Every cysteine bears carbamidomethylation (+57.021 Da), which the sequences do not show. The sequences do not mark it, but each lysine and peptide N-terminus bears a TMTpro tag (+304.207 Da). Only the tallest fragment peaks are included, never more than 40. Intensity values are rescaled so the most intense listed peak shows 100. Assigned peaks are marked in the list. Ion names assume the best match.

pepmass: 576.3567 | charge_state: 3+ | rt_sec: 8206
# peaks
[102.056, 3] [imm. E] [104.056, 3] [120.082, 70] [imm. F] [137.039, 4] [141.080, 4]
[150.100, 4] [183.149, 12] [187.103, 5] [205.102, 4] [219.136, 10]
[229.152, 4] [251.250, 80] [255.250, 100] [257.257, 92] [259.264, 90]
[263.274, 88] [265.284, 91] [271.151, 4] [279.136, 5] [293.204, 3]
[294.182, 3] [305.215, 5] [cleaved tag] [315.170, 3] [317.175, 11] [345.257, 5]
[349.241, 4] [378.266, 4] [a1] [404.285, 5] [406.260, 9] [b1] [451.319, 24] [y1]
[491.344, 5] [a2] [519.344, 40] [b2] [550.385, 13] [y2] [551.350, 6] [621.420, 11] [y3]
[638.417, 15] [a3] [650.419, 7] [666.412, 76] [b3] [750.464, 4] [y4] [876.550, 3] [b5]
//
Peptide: TLFPLTEAVK [0.99]
Bonds covered: 8 of 9
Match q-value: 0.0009

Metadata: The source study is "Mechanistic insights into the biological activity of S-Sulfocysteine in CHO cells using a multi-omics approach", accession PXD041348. Origin (species): Cricetulus griseus. Experimental condition: run type: fraction series; strain: CHO-K1 GS; material: cells; extract: tryptic peptides, high pH reversed-phase fraction; fraction: fraction 4. Protein digestion was performed with trypsin. Instrument of acquisition: timsTOF Pro.